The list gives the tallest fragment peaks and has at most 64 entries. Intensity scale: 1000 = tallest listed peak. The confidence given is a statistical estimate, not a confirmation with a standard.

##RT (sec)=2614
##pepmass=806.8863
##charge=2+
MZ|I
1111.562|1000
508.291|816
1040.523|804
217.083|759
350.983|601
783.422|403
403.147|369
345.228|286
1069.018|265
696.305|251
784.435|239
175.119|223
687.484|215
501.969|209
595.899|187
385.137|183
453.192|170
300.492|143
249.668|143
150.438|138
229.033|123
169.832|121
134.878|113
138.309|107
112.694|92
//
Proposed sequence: SEADVAQQ[+0.9840]FQYAVR, about even; alternatively SEADVAQ[+0.9840]QFQYAVR, about even
Localization is not certain.
Taxon: Homo sapiens
What each peak is (best match):
| m/z | ion |
|---|---|
| 175.12 | y1 |
| 217.08 | b2 |
| 345.23 | y3 |
| 385.14 | b4-H2O |
| 403.15 | b4 |
| 508.29 | y4 |
| 783.42 | y6 |
| 1040.52 | y8 |
| 1111.56 | y9 |

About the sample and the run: Derived from Homo sapiens. Proteins were subjected to digestion with trypsin. For these spectra the fragmentation method was HCD.